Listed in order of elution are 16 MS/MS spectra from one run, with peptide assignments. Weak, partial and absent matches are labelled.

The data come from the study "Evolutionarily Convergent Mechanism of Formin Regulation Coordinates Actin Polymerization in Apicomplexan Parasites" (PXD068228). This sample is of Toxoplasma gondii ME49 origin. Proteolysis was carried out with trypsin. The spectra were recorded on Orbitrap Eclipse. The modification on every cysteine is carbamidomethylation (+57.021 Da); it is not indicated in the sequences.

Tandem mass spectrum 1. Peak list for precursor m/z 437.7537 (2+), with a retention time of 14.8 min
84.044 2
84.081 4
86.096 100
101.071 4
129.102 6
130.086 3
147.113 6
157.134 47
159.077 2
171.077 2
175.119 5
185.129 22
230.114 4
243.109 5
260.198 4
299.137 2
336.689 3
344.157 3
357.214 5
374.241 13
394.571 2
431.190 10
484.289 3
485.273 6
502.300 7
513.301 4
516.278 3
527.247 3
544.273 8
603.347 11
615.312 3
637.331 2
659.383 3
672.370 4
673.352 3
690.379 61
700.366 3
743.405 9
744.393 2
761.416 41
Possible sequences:
* LASTQNLK (very strong)
Peak annotations:
84.044 2 immonium Q-NH3
84.081 4 immonium K-NH3
86.096 100 immonium L/I
101.071 4 immonium Q
129.102 6 y1-H2O
130.086 3 y1-NH3
147.113 6 y1
157.134 47 a2
159.077 2 internal-AS
171.077 2 unknown
175.119 5 unknown
185.129 22 b2
230.114 4 internal-TQ
243.109 5 internal-QN
260.198 4 y2
299.137 2 unknown
336.689 3 y6-H2O²⁺
344.157 3 internal-TQN
357.214 5 y3-NH3
374.241 13 y3
394.571 2 unknown
431.190 10 internal-STQN
484.289 3 y4-H2O
485.273 6 y4-NH3
502.300 7 y4
513.301 4 unknown
516.278 3 unknown
527.247 3 unknown
544.273 8 unknown
603.347 11 y5
615.312 3 b6
637.331 2 unknown
659.383 3 unknown
672.370 4 y6-H2O
673.352 3 y6-NH3
690.379 61 y6
700.366 3 unknown
743.405 9 y7-H2O
744.393 2 y7-NH3
761.416 41 y7

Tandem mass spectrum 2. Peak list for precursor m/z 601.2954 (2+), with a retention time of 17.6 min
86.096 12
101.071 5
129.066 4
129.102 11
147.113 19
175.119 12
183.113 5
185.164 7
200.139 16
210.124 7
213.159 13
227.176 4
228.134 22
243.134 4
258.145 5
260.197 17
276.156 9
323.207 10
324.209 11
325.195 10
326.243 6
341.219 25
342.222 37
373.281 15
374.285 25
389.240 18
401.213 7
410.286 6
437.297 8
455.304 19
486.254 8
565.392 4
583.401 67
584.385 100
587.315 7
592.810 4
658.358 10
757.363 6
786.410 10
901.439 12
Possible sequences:
* GAATDGAASVPER (strong)
Peak annotations:
86.096 12 unknown
101.071 5 a2
129.066 4 b2
129.102 11 unknown
147.113 19 unknown
175.119 12 y1
183.113 5 unknown
185.164 7 unknown
200.139 16 unknown
210.124 7 unknown
213.159 13 unknown
227.176 4 unknown
228.134 22 unknown
243.134 4 unknown
258.145 5 unknown
260.197 17 unknown
276.156 9 unknown
323.207 10 unknown
324.209 11 unknown
325.195 10 unknown
326.243 6 unknown
341.219 25 unknown
342.222 37 unknown
373.281 15 unknown
374.285 25 unknown
389.240 18 unknown
401.213 7 y3
410.286 6 unknown
437.297 8 unknown
455.304 19 unknown
486.254 8 unknown
565.392 4 unknown
583.401 67 unknown
584.385 100 unknown
587.315 7 y5
592.810 4 unknown
658.358 10 y6
757.363 6 unknown
786.410 10 y8
901.439 12 y9

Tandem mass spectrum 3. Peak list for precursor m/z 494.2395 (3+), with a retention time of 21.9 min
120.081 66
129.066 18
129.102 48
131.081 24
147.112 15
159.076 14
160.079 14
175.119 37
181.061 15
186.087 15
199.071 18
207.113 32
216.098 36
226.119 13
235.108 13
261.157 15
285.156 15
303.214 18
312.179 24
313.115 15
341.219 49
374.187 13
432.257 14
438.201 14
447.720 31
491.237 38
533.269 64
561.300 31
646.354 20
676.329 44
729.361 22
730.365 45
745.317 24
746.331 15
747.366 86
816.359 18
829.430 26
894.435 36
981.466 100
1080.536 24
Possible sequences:
* TNNAVSFADEEKR (very strong)
Peak annotations:
120.081 66 immonium F
129.066 18 unknown
129.102 48 unknown
131.081 24 unknown
147.112 15 unknown
159.076 14 unknown
160.079 14 unknown
175.119 37 y1
181.061 15 unknown
186.087 15 internal-NA
199.071 18 b2-NH3
207.113 32 internal-SF-CO
216.098 36 b2
226.119 13 unknown
235.108 13 internal-SF
261.157 15 unknown
285.156 15 internal-NAV
303.214 18 y2
312.179 24 unknown
313.115 15 b3-NH3
341.219 49 unknown
374.187 13 y6²⁺
432.257 14 y3
438.201 14 unknown
447.720 31 y7²⁺
491.237 38 y8²⁺
533.269 64 unknown
561.300 31 y4
646.354 20 unknown
676.329 44 y5
729.361 22 y6-H2O
730.365 45 unknown
745.317 24 unknown
746.331 15 unknown
747.366 86 y6
816.359 18 unknown
829.430 26 unknown
894.435 36 y7
981.466 100 y8
1080.536 24 y9

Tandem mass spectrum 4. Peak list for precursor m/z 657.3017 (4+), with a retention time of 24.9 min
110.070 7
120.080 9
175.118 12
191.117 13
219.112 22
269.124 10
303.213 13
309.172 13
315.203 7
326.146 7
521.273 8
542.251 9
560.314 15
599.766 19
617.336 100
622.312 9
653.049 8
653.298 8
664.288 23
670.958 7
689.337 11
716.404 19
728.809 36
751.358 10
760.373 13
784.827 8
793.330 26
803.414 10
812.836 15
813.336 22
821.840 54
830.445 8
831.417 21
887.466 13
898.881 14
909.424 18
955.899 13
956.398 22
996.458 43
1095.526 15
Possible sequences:
* RGEGAFAAAHDDEEEGPGNVGGAEKR (very strong)
Peak annotations:
110.070 7 immonium H
120.080 9 immonium F
175.118 12 y1
191.117 13 internal-AF-CO
219.112 22 internal-AF
269.124 10 internal-PGN
303.213 13 y2
309.172 13 y6²⁺
315.203 7 unknown
326.146 7 b3-NH3
521.273 8 y11²⁺
542.251 9 b11²⁺
560.314 15 y5
599.766 19 b12²⁺
617.336 100 y6
622.312 9 unknown
653.049 8 precursor-NH3⁴⁺
653.298 8 precursor-NH3⁴⁺ 13C
664.288 23 b13²⁺
670.958 7 unknown
689.337 11 b7
716.404 19 y7
728.809 36 b14²⁺
751.358 10 unknown
760.373 13 b8
784.827 8 unknown
793.330 26 b15²⁺
803.414 10 a9
812.836 15 b16-H2O²⁺
813.336 22 b16-H2O²⁺ 13C
821.840 54 b16²⁺
830.445 8 y8
831.417 21 b9
887.466 13 y9
898.881 14 b18²⁺
909.424 18 unknown
955.899 13 b19²⁺
956.398 22 b19²⁺ 13C
996.458 43 unknown
1095.526 15 unknown

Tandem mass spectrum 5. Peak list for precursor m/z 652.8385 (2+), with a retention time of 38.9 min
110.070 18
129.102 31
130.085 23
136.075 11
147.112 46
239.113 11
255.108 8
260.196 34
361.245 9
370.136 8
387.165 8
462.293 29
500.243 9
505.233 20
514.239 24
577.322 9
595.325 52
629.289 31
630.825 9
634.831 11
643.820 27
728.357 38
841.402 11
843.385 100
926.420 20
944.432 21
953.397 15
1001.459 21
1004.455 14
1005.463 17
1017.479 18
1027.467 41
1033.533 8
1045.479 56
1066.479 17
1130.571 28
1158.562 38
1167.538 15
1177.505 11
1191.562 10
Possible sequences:
* AGAEEGEAKTTLK (strong)
Peak annotations:
110.070 18 unknown
129.102 31 y1-H2O
130.085 23 y1-NH3
136.075 11 unknown
147.112 46 y1
239.113 11 unknown
255.108 8 unknown
260.196 34 y2
361.245 9 y3
370.136 8 unknown
387.165 8 unknown
462.293 29 y4
500.243 9 unknown
505.233 20 unknown
514.239 24 b11-H2O²⁺
577.322 9 unknown
595.325 52 unknown
629.289 31 unknown
630.825 9 unknown
634.831 11 unknown
643.820 27 unknown
728.357 38 unknown
841.402 11 unknown
843.385 100 b9
926.420 20 b10-H2O
944.432 21 b10
953.397 15 unknown
1001.459 21 unknown
1004.455 14 unknown
1005.463 17 unknown
1017.479 18 a11
1027.467 41 b11-H2O
1033.533 8 unknown
1045.479 56 b11
1066.479 17 unknown
1130.571 28 a12
1158.562 38 b12
1167.538 15 unknown
1177.505 11 unknown
1191.562 10 unknown

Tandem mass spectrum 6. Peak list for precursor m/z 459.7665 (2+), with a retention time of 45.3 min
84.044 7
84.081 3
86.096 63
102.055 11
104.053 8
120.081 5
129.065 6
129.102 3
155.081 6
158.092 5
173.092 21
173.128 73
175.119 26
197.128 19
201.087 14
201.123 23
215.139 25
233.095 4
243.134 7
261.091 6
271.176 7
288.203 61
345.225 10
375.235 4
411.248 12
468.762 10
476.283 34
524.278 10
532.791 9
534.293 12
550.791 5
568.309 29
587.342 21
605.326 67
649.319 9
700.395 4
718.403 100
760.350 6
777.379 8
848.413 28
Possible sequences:
* SLIETSLR (very strong)
Peak annotations:
84.044 7 immonium E-H2O
84.081 3 unknown
86.096 63 immonium L/I
102.055 11 immonium E
104.053 8 unknown
120.081 5 unknown
129.065 6 unknown
129.102 3 unknown
155.081 6 unknown
158.092 5 y1-NH3
173.092 21 unknown
173.128 73 a2
175.119 26 y1
197.128 19 unknown
201.087 14 unknown
201.123 23 b2
215.139 25 internal-IE-CO
233.095 4 unknown
243.134 7 internal-IE
261.091 6 unknown
271.176 7 y2-NH3
288.203 61 y2
345.225 10 unknown
375.235 4 y3
411.248 12 unknown
468.762 10 unknown
476.283 34 y4
524.278 10 unknown
532.791 9 unknown
534.293 12 unknown
550.791 5 unknown
568.309 29 unknown
587.342 21 unknown
605.326 67 y5
649.319 9 unknown
700.395 4 y6-H2O
718.403 100 y6
760.350 6 unknown
777.379 8 unknown
848.413 28 unknown

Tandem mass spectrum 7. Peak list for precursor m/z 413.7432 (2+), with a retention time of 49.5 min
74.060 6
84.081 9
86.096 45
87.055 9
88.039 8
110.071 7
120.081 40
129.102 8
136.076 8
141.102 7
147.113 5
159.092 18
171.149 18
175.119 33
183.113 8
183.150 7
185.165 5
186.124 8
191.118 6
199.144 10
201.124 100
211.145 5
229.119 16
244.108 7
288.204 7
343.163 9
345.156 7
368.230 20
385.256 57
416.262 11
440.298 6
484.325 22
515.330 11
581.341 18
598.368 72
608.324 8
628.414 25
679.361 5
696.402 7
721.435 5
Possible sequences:
* DLNVPLR (very strong)
Peak annotations:
74.060 6 unknown
84.081 9 unknown
86.096 45 immonium L/I
87.055 9 immonium N
88.039 8 a1
110.071 7 unknown
120.081 40 unknown
129.102 8 unknown
136.076 8 unknown
141.102 7 unknown
147.113 5 unknown
159.092 18 unknown
171.149 18 unknown
175.119 33 y1
183.113 8 unknown
183.150 7 internal-PL-CO
185.165 5 unknown
186.124 8 unknown
191.118 6 unknown
199.144 10 unknown
201.124 100 a2
211.145 5 internal-PL
229.119 16 b2
244.108 7 unknown
288.204 7 y2
343.163 9 b3
345.156 7 unknown
368.230 20 y3-NH3
385.256 57 y3
416.262 11 unknown
440.298 6 unknown
484.325 22 y4
515.330 11 unknown
581.341 18 y5-NH3
598.368 72 y5
608.324 8 unknown
628.414 25 unknown
679.361 5 unknown
696.402 7 unknown
721.435 5 unknown

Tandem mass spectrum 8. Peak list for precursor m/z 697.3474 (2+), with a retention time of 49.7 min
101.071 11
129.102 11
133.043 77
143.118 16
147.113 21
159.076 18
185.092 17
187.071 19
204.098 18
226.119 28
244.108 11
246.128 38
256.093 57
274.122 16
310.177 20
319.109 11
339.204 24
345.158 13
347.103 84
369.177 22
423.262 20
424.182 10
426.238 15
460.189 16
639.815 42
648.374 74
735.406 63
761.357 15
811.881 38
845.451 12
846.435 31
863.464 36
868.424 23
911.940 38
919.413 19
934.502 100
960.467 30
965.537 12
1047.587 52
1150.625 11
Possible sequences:
* DACLAQSPQLYK (strong)
Peak annotations:
101.071 11 immonium Q
129.102 11 y1-H2O
133.043 77 immonium C(cam)
143.118 16 unknown
147.113 21 y1
159.076 18 a2
185.092 17 internal-SP
187.071 19 b2
204.098 18 unknown
226.119 28 internal-PQ
244.108 11 unknown
246.128 38 internal-CL-CO
256.093 57 unknown
274.122 16 internal-CL
310.177 20 y2
319.109 11 a3
339.204 24 internal-PQL
345.158 13 internal-ACL
347.103 84 b3
369.177 22 unknown
423.262 20 y3
424.182 10 unknown
426.238 15 internal-SPQL
460.189 16 b4
639.815 42 unknown
648.374 74 y5
735.406 63 y6
761.357 15 unknown
811.881 38 unknown
845.451 12 y7-H2O
846.435 31 y7-NH3
863.464 36 y7
868.424 23 unknown
911.940 38 unknown
919.413 19 unknown
934.502 100 y8
960.467 30 unknown
965.537 12 unknown
1047.587 52 y9
1150.625 11 unknown

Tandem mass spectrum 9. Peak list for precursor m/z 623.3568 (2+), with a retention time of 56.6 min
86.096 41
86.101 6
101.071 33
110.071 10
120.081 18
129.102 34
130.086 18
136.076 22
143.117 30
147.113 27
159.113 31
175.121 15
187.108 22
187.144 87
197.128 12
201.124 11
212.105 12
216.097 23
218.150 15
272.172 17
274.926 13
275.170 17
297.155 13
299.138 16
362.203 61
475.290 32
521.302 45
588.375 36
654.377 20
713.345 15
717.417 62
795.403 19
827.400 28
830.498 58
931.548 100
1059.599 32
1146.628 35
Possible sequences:
* VSQTLELLSQK (very strong)
Peak annotations:
86.096 41 immonium L/I
86.101 6 unknown
101.071 33 immonium Q
110.071 10 unknown
120.081 18 unknown
129.102 34 y1-H2O
130.086 18 y1-NH3
136.076 22 unknown
143.117 30 unknown
147.113 27 y1
159.113 31 a2
175.121 15 unknown
187.108 22 b2
187.144 87 unknown
197.128 12 unknown
201.124 11 internal-LS
212.105 12 unknown
216.097 23 internal-SQ
218.150 15 unknown
272.172 17 unknown
274.926 13 unknown
275.170 17 y2
297.155 13 b3-H2O
299.138 16 unknown
362.203 61 y3
475.290 32 y4
521.302 45 y9-H2O²⁺
588.375 36 y5
654.377 20 unknown
713.345 15 unknown
717.417 62 y6
795.403 19 unknown
827.400 28 unknown
830.498 58 y7
931.548 100 y8
1059.599 32 y9
1146.628 35 y10

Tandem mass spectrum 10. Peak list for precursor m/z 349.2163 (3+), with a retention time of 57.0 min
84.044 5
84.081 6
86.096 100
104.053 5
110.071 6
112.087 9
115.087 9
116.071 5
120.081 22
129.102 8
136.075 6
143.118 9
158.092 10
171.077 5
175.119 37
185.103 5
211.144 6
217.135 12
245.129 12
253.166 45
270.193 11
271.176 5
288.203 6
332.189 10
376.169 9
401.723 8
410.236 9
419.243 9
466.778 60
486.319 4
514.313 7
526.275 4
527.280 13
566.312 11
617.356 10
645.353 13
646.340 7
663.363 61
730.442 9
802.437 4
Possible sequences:
* ILRPFMLR (very strong)
Peak annotations:
84.044 5 unknown
84.081 6 unknown
86.096 100 immonium L/I
104.053 5 immonium M
110.071 6 unknown
112.087 9 immonium R-NH3
115.087 9 unknown
116.071 5 unknown
120.081 22 immonium F
129.102 8 unknown
136.075 6 unknown
143.118 9 unknown
158.092 10 y1-NH3
171.077 5 unknown
175.119 37 y1
185.103 5 unknown
211.144 6 unknown
217.135 12 internal-PF-CO
245.129 12 internal-PF
253.166 45 unknown
270.193 11 y2-H2O
271.176 5 y2-NH3
288.203 6 y2
332.189 10 y5²⁺
376.169 9 internal-PFM
401.723 8 y6-NH3²⁺
410.236 9 y6²⁺
419.243 9 y3
466.778 60 y7²⁺
486.319 4 unknown
514.313 7 internal-LRPF
526.275 4 unknown
527.280 13 unknown
566.312 11 y4
617.356 10 unknown
645.353 13 unknown
646.340 7 y5-NH3
663.363 61 y5
730.442 9 unknown
802.437 4 y6-NH3

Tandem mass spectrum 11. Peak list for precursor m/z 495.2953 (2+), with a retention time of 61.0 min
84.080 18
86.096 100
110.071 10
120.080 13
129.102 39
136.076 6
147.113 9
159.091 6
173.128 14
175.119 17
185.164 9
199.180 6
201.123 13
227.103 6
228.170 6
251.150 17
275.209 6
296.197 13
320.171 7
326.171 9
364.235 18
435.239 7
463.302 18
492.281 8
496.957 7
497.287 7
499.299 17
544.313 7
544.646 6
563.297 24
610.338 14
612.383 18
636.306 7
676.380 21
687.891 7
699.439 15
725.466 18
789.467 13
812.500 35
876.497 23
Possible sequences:
* ISLIQIM(+15.99)R (very strong)
Peak annotations:
84.080 18 unknown
86.096 100 immonium L/I
110.071 10 unknown
120.080 13 unknown
129.102 39 unknown
136.076 6 unknown
147.113 9 unknown
159.091 6 unknown
173.128 14 a2
175.119 17 y1
185.164 9 unknown
199.180 6 unknown
201.123 13 b2
227.103 6 unknown
228.170 6 unknown
251.150 17 unknown
275.209 6 unknown
296.197 13 b3-H2O
320.171 7 unknown
326.171 9 unknown
364.235 18 unknown
435.239 7 y3
463.302 18 unknown
492.281 8 unknown
496.957 7 unknown
497.287 7 unknown
499.299 17 y4-CH4SO
544.313 7 unknown
544.646 6 unknown
563.297 24 y4
610.338 14 unknown
612.383 18 y5-CH4SO
636.306 7 unknown
676.380 21 y5
687.891 7 unknown
699.439 15 unknown
725.466 18 y6-CH4SO
789.467 13 y6
812.500 35 y7-CH4SO
876.497 23 y7

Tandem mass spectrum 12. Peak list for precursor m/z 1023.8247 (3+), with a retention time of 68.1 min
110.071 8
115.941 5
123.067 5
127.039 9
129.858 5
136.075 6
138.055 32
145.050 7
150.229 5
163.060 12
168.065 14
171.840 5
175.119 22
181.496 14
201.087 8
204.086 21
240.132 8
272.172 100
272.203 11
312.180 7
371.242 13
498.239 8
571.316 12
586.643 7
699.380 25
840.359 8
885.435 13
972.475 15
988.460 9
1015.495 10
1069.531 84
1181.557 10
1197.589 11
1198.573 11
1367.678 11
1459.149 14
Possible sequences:
* AEVDAGASTAGGPQSPAAYGLQPSADAGAEPVR via the M+1 peak (weak)
* AEVDAGASTAGGPESPAAYGLQPSADAGAEPVR (very weak)
More than one sequence is compatible with the scan.
Peak annotations for the leading candidate:
110.071 8 unknown
115.941 5 unknown
123.067 5 unknown
127.039 9 unknown
129.858 5 unknown
136.075 6 immonium Y
138.055 32 unknown
145.050 7 unknown
150.229 5 unknown
163.060 12 unknown
168.065 14 unknown
171.840 5 unknown
175.119 22 y1
181.496 14 unknown
201.087 8 b2
204.086 21 unknown
240.132 8 unknown
272.172 100 unknown
272.203 11 unknown
312.180 7 unknown
371.242 13 y3
498.239 8 unknown
571.316 12 y5
586.643 7 unknown
699.380 25 y7
840.359 8 unknown
885.435 13 y9
972.475 15 y10
988.460 9 unknown
1015.495 10 unknown
1069.531 84 y11
1181.557 10 unknown
1197.589 11 y12
1198.573 11 unknown
1367.678 11 y14
1459.149 14 unknown

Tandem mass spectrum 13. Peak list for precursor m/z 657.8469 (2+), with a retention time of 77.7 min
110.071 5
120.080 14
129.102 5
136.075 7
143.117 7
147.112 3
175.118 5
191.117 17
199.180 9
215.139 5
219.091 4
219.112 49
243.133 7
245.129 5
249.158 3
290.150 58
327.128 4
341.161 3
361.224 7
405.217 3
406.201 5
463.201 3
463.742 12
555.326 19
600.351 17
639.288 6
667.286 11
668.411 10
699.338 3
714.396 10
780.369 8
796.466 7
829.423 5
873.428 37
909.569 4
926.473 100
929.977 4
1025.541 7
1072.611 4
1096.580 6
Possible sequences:
* AFAVPDNPGWIK (very strong)
Peak annotations:
110.071 5 unknown
120.080 14 immonium F
129.102 5 y1-H2O
136.075 7 unknown
143.117 7 unknown
147.112 3 y1
175.118 5 unknown
191.117 17 a2
199.180 9 unknown
215.139 5 unknown
219.091 4 unknown
219.112 49 b2
243.133 7 unknown
245.129 5 unknown
249.158 3 unknown
290.150 58 b3
327.128 4 internal-PDN
341.161 3 internal-PGW
361.224 7 unknown
405.217 3 unknown
406.201 5 unknown
463.201 3 unknown
463.742 12 y8²⁺
555.326 19 unknown
600.351 17 y5
639.288 6 unknown
667.286 11 internal-PDNPGW
668.411 10 unknown
699.338 3 unknown
714.396 10 y6
780.369 8 unknown
796.466 7 unknown
829.423 5 y7
873.428 37 unknown
909.569 4 unknown
926.473 100 y8
929.977 4 unknown
1025.541 7 y9
1072.611 4 unknown
1096.580 6 y10

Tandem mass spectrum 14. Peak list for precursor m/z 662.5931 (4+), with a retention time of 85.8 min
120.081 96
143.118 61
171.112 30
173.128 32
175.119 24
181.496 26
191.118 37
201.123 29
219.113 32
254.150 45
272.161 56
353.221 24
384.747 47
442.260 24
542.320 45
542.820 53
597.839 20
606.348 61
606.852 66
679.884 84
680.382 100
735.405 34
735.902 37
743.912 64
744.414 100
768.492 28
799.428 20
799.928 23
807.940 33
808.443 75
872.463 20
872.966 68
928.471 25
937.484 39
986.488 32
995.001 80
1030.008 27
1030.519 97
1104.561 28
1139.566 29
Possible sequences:
* GITVAFADEEQQFQTVDNRPLLR (very strong)
Peak annotations:
120.081 96 immonium F
143.118 61 a2
171.112 30 b2
173.128 32 internal-TV-CO
175.119 24 y1
181.496 26 unknown
191.118 37 internal-AF-CO
201.123 29 internal-TV
219.113 32 internal-AF
254.150 45 b3-H2O
272.161 56 b3
353.221 24 b4-H2O
384.747 47 y6²⁺
442.260 24 unknown
542.320 45 y9²⁺
542.820 53 y9²⁺ 13C
597.839 20 y10-NH3²⁺
606.348 61 y10²⁺
606.852 66 y10²⁺ 13C
679.884 84 y11²⁺
680.382 100 y11²⁺ 13C
735.405 34 y12-NH3²⁺
735.902 37 y12-NH3²⁺ 13C
743.912 64 y12²⁺
744.414 100 y12²⁺ 13C
768.492 28 y6
799.428 20 y13-NH3²⁺
799.928 23 y13-NH3²⁺ 13C
807.940 33 y13²⁺
808.443 75 unknown
872.463 20 y14²⁺
872.966 68 unknown
928.471 25 y15-NH3²⁺
937.484 39 unknown
986.488 32 unknown
995.001 80 unknown
1030.008 27 y17²⁺
1030.519 97 unknown
1104.561 28 unknown
1139.566 29 unknown

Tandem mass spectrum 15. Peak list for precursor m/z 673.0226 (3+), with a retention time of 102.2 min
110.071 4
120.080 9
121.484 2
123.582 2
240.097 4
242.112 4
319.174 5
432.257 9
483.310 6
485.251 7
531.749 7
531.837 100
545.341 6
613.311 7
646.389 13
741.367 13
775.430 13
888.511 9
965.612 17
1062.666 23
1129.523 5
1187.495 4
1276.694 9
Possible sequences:
* HTFVQQPGSFLETLLSGR (very strong)
Peak annotations:
110.071 4 immonium H
120.080 9 immonium F
121.484 2 unknown
123.582 2 unknown
240.097 4 unknown
242.112 4 internal-PGS
319.174 5 y3
432.257 9 y4
483.310 6 unknown
485.251 7 b4
531.749 7 unknown
531.837 100 unknown
545.341 6 y5
613.311 7 b5
646.389 13 y6
741.367 13 b6
775.430 13 y7
888.511 9 y8
965.612 17 unknown
1062.666 23 unknown
1129.523 5 unknown
1187.495 4 unknown
1276.694 9 y12

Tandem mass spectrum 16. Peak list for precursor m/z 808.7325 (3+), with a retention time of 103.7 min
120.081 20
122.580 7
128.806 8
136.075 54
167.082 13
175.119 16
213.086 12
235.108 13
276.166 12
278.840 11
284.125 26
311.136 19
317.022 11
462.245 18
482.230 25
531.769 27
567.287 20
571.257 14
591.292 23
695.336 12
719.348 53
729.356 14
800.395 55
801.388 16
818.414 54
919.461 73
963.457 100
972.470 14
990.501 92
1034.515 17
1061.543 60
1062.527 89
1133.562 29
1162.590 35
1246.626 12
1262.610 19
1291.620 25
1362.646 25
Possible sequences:
* SRENLEAYVAETAATVQEWTR (very strong)
Peak annotations:
120.081 20 unknown
122.580 7 unknown
128.806 8 unknown
136.075 54 immonium Y
167.082 13 unknown
175.119 16 y1
213.086 12 unknown
235.108 13 b4-H2O²⁺
276.166 12 y2
278.840 11 unknown
284.125 26 unknown
311.136 19 unknown
317.022 11 unknown
462.245 18 y3
482.230 25 b8²⁺
531.769 27 b9²⁺
567.287 20 b10²⁺
571.257 14 unknown
591.292 23 y4
695.336 12 unknown
719.348 53 y5
729.356 14 b6
800.395 55 b7
801.388 16 y6-NH3
818.414 54 y6
919.461 73 y7
963.457 100 b8
972.470 14 unknown
990.501 92 y8
1034.515 17 unknown
1061.543 60 y9
1062.527 89 b9
1133.562 29 b10
1162.590 35 y10
1246.626 12 unknown
1262.610 19 b11
1291.620 25 y11
1362.646 25 y12